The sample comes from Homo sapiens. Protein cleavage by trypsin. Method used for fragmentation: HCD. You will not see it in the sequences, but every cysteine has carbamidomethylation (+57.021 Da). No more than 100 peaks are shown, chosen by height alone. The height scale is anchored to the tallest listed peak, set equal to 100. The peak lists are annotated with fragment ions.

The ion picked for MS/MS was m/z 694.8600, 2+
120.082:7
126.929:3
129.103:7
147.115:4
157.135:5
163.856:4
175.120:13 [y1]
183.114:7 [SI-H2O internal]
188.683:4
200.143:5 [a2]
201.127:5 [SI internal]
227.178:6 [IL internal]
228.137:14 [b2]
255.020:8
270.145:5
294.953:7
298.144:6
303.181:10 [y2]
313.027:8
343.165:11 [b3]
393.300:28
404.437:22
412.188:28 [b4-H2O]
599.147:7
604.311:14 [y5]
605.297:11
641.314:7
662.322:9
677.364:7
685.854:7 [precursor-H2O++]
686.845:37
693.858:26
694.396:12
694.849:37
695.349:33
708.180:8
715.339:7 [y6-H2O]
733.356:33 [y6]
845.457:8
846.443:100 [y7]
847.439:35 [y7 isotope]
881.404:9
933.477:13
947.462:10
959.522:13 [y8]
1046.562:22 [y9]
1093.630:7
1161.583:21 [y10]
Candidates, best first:
#1 LNDSILQ[+0.9840]ATEQR (95%)
Modifications: deamidation on Q7; Chemical formula: C57H97N17O23; Monoisotopic mass: 1387.6943 Da; Error: +8.0 ppm